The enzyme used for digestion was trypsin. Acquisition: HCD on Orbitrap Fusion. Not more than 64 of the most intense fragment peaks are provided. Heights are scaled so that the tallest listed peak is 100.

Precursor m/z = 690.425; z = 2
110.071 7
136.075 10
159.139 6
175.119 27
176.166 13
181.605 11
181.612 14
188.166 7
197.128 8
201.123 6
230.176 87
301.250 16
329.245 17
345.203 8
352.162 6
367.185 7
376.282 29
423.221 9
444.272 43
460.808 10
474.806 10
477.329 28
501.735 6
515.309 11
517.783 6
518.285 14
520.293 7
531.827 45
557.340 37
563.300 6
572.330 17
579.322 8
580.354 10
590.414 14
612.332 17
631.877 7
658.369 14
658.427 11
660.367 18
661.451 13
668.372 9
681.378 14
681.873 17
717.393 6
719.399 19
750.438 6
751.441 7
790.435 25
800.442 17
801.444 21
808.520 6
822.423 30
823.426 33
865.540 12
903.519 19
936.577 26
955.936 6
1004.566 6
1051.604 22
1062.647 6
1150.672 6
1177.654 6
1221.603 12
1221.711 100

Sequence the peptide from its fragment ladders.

Neutral mass 1378.835 Da (precursor m/z 690.425, 2+).

y-ion ladder, read starting at the C-terminus, from H2O plus a proton (19.018):
y1 376.282: +357.264 = K(+229.16)
y2 477.329: +101.047 = T
y3 590.414: +113.085 = L/I
y4 661.451: +71.037 = A
y5 808.520: +147.069 = F
y6 865.540: +57.020 = G
y7 936.577: +71.037 = A
y8 1051.604: +115.027 = D
Last y -> MH+ (whole peptide): 328.24 = V with the terminal +229.16

Here is the b series, read from the N-terminus and starting from a proton (1.007):
b1 329.245: +328.238 = V with the terminal +229.16
b2 444.272: +115.027 = D
b3 515.309: +71.037 = A
b4 572.330: +57.021 = G
b5 719.399: +147.069 = F
b6 790.435: +71.036 = A
b7 903.519: +113.084 = L/I
b8 1004.566: +101.047 = T
How far from the last b ion to MH+ minus water? 357.27 = K(+229.16)

matched_peptide = [+229.1629]-VDAGFAITK[+229.1629]; calculated_mass = 1378.823 Da. The masses do not tell L from I, so that choice is not read from the ladders.

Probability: 0.99
Marked peaks: [(301.250, "a1+"), (329.245, "b1+"), (376.282, "y1+"), (444.272, "b2+"), (477.329, "y2+"), (515.309, "b3+"), (572.330, "b4+"), (590.414, "y3+"), (661.451, "y4+"), (719.399, "b5+"), (790.435, "b6+"), (808.520, "y5+"), (865.540, "y6+"), (903.519, "b7+"), (936.577, "y7+"), (1004.566, "b8+"), (1051.604, "y8+")]